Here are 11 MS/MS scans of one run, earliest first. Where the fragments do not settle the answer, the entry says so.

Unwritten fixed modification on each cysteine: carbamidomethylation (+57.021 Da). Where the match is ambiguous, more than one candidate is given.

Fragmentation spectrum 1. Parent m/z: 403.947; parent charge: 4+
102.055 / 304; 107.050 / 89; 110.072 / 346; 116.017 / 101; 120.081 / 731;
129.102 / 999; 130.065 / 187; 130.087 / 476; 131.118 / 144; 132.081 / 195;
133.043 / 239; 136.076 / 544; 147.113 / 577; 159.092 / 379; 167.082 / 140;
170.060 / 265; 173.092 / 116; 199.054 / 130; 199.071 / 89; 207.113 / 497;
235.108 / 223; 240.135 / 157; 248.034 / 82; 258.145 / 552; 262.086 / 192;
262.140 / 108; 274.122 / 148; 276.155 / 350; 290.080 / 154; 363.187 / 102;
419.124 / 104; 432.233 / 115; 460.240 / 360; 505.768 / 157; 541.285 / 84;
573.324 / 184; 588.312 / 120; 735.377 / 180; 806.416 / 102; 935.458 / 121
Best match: ICEEAFTRSKDEK (very strong)
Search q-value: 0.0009 | Organism: Mus musculus | Order taken from the database: I1-C2, T7-D11
Fragment annotation: y1 = 147.11; y2 = 276.16; y7(2+) = 432.23; y8(2+) = 505.77; y9(2+) = 541.29; b2 = 274.12; y1-H2O = 129.10; y1-NH3 = 130.09; y2-H2O = 258.15; internal-CEE = 419.12; Imm-E = 102.06; Imm-F = 120.08; Imm-C(cam) = 133.04

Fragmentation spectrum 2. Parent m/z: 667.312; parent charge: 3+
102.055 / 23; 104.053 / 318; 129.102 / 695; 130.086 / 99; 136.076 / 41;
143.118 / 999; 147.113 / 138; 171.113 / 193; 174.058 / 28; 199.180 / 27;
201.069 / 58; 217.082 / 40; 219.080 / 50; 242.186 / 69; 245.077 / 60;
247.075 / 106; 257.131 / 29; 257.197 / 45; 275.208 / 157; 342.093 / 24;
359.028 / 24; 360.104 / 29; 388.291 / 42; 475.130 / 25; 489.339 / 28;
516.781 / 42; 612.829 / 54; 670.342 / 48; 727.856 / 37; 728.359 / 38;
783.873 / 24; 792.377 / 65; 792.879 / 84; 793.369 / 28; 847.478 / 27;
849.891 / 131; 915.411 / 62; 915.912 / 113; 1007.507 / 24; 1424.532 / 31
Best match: GIMDEDDACGRQYTLKK (very strong)
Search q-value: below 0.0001 | Organism: Mus musculus | Order taken from the database: G1-I2, A8-Y13
Fragment annotation: y1 = 147.11; y2 = 275.21; y3 = 388.29; y4 = 489.34; y10(2+) = 612.83; y11(2+) = 670.34; y12(2+) = 727.86; y13(2+) = 792.38; y14(2+) = 849.89; y15(2+) = 915.41; b2 = 171.11; y1-H2O = 129.10; y1-NH3 = 130.09; y2-H2O = 257.20; a2 = 143.12; internal-DE-CO = 217.08; internal-MD-CO = 219.08; internal-LK = 242.19; internal-DE = 245.08; internal-MD = 247.08; internal-DED-H2O = 342.09; internal-DED = 360.10; internal-DEDD = 475.13; Imm-E = 102.06; Imm-M = 104.05; Imm-Y = 136.08; y12(2+) 13C = 728.36; y13(2+) 13C = 792.88; y15(2+) 13C = 915.91

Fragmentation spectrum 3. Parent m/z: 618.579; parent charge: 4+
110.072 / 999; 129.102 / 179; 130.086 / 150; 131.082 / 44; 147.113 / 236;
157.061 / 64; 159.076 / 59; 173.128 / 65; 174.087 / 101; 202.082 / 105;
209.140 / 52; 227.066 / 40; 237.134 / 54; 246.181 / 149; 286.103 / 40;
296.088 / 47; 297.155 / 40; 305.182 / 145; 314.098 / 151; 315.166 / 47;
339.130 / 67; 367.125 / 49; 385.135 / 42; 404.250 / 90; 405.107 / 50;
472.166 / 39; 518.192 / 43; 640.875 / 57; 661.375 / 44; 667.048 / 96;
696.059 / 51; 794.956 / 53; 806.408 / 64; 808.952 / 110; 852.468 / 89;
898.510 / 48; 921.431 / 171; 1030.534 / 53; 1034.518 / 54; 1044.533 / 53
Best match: none found

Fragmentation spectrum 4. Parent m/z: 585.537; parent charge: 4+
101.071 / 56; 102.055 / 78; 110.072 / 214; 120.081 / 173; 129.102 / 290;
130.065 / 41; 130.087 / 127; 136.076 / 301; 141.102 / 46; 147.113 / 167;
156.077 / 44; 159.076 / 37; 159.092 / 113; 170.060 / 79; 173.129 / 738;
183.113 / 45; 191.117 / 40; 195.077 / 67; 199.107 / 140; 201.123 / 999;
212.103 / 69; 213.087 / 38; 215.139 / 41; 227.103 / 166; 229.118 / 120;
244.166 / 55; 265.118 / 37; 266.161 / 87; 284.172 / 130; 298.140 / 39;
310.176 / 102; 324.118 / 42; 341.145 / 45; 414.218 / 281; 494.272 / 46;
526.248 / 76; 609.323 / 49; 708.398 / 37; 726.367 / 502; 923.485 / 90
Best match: no confident match

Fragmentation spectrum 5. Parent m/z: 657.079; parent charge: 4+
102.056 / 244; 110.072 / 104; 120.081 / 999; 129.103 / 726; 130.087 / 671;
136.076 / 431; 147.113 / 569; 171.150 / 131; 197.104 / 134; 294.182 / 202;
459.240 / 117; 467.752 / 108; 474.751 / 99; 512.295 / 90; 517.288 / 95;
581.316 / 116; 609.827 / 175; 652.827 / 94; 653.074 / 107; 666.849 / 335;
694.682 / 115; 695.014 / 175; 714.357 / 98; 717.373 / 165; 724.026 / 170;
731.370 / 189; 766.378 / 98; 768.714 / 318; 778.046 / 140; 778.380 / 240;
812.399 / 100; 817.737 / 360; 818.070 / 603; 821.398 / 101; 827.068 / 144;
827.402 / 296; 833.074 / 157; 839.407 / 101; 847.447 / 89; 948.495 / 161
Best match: not identified

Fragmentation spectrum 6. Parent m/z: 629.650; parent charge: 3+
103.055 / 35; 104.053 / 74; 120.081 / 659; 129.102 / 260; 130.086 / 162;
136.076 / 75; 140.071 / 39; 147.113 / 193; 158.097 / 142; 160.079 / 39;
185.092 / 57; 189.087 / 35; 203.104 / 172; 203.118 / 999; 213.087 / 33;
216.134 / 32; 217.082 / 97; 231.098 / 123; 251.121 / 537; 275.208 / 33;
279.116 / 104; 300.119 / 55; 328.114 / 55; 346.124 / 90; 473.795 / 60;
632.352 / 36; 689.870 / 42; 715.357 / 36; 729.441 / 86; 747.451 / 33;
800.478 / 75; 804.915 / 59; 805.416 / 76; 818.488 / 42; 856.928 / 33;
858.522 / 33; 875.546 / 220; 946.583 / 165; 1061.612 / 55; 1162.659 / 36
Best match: FMTEDTTDAPFRLSKK (very strong)
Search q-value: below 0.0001 | Organism: Mus musculus | Order taken from the database: F1-M2, T3-E4, P10-S14
Fragment annotation: y1 = 147.11; y2 = 275.21; y7 = 875.55; y8 = 946.58; y8(2+) = 473.80; y9 = 1061.61; y10 = 1162.66; y11(2+) = 632.35; y12(2+) = 689.87; y14(2+) = 804.92; b2 = 279.12; y1-H2O = 129.10; y1-NH3 = 130.09; y7-NH3 = 858.52; a2 = 251.12; internal-TT-H2O = 185.09; internal-DT-CO = 189.09; internal-TT = 203.10; internal-TE-H2O = 213.09; internal-SK = 216.13; internal-DT = 217.08; internal-TE = 231.10; internal-TED-H2O = 328.11; internal-TED = 346.12; internal-PFRLSK = 729.44; Imm-M = 104.05; Imm-F = 120.08; y14(2+) 13C = 805.42

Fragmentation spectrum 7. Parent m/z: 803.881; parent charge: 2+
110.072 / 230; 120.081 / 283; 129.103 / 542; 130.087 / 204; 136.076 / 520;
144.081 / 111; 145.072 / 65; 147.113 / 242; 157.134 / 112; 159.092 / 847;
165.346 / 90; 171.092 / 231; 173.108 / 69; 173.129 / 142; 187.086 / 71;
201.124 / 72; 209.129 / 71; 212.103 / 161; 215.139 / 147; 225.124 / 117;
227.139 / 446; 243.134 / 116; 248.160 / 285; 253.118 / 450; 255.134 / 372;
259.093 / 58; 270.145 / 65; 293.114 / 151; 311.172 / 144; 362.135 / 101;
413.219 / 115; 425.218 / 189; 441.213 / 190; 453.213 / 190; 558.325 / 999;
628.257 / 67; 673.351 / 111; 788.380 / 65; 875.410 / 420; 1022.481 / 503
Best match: unknown

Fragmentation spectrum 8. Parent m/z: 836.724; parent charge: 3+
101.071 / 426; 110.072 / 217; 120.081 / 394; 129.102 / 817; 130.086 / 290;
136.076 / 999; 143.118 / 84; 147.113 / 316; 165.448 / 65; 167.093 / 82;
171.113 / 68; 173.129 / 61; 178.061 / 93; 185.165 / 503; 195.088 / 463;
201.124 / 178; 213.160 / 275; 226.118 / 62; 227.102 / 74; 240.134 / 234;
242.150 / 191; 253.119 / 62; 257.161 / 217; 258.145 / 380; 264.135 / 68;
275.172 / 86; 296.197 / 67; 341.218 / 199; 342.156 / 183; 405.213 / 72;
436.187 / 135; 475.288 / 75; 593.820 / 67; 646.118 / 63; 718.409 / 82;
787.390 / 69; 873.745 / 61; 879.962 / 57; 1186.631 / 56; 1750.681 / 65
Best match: unknown

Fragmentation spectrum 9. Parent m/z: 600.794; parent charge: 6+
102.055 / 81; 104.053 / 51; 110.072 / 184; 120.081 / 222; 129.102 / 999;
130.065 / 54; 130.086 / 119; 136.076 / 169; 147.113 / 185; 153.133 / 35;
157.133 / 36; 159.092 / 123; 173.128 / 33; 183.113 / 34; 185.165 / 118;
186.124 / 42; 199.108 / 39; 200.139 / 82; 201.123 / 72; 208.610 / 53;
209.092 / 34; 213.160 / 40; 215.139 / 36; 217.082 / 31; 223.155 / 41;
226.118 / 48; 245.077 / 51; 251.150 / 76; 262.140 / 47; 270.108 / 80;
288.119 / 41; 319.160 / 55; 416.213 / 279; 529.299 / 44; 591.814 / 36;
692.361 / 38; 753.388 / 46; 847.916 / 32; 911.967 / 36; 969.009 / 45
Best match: no peptide assigned

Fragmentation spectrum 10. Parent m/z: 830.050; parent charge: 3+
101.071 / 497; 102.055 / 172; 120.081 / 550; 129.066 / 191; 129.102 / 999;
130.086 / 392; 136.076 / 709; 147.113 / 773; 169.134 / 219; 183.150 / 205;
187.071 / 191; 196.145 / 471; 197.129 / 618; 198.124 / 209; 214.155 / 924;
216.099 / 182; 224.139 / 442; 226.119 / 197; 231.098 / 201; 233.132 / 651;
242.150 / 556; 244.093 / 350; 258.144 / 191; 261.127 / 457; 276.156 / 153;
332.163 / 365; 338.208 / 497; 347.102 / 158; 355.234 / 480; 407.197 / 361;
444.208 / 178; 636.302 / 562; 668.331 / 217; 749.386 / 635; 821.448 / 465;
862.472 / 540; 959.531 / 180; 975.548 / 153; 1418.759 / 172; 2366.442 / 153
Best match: not identified

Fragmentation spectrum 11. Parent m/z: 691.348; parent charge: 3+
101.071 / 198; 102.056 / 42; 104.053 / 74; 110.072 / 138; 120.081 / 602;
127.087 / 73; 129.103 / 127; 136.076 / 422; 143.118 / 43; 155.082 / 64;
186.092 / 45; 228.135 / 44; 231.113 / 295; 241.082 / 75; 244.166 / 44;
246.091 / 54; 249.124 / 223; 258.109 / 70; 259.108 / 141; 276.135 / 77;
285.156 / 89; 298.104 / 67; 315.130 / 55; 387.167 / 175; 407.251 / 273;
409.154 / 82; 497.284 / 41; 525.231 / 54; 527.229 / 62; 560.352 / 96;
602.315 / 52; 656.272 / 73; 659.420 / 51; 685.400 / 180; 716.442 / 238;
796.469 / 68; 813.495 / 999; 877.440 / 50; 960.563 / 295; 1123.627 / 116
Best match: EFQEGLNMYFPGVSRLGK (strong)
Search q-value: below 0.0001 | Organism: Mus musculus | Order taken from the database: E1-M8, S14-K18
Fragment annotation: y5 = 560.35; y6 = 659.42; y7 = 716.44; y8 = 813.50; y8(2+) = 407.25; y9 = 960.56; y10 = 1123.63; y1-H2O = 129.10; y8-NH3 = 796.47; b2-H2O = 259.11; b3-H2O = 387.17; a1 = 102.06; a2 = 249.12; internal-PG-CO = 127.09; internal-PG = 155.08; internal-LN = 228.14; internal-NM = 246.09; internal-QE = 258.11; internal-FQ = 276.14; internal-GLN = 285.16; internal-QEG = 315.13; internal-NMY = 409.15; internal-PGVSR = 497.28; Imm-Q = 101.07; Imm-M = 104.05; Imm-F = 120.08; Imm-Y = 136.08

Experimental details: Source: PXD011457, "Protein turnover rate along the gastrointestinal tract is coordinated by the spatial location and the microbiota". This one is from Mus musculus. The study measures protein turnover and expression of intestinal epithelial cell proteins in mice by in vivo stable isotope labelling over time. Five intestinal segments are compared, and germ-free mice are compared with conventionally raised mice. Sample details: fraction: SAX fraction pH 3. Cleaved with trypsin. Precursors were fragmented using HCD.